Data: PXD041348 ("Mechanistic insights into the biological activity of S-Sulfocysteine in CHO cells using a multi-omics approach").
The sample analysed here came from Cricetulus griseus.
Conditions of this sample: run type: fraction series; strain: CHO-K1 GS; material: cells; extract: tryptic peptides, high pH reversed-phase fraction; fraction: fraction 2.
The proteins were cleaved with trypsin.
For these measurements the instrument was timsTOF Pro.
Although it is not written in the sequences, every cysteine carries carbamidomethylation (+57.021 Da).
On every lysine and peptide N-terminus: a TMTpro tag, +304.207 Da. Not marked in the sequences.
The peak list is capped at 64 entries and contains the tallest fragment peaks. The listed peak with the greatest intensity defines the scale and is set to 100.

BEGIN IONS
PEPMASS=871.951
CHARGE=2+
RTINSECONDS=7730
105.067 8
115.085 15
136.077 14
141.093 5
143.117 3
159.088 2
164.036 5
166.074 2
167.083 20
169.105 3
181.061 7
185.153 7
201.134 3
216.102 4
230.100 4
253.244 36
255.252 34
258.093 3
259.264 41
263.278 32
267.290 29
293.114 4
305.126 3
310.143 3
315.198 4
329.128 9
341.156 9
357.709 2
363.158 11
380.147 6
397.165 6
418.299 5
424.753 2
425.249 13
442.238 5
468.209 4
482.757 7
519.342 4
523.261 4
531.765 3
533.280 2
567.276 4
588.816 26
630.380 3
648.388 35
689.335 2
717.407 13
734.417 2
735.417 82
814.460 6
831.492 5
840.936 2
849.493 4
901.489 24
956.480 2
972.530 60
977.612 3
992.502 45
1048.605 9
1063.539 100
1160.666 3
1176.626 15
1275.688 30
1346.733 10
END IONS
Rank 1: LTESPCALVASQY (prob. 99%)
Modifications: only the fixed ones
Molecular formula: C70[13C]7H124N16[15N]2O25S
Calculated mass: 1741.8881 Da
Share of listed intensity explained: 46%
Backbone bonds with an ion: 10 of 12
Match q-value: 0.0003
Protein match: Endoplasmin (Hsp90b1, G3HQM6)
Location: 640-652
Taxon: Cricetulus griseus
Observed mass: 1741.887 Da
Specificity: one end was not made by the enzyme
Stretches of unproven order: P5-C6, Q12-Y13
Fragment ions: 136.077 [imm. Y] | 293.114 [y2-NH3] | 310.143 [y2] | 329.128 [int PCA] | 380.147 [y3-NH3] | 397.165 [y3] | 418.299 [b1] | 468.209 [y4] | 519.342 [b2] | 567.276 [y5] | 630.380 [b3-H2O] | 648.388 [b3] | 717.407 [b4-H2O] | 735.417 [b4] | 814.460 [b5-H2O] | 992.502 [b6] | 1063.539 [b7] | 1176.626 [b8] | 1275.688 [b9] | 1346.733 [b10]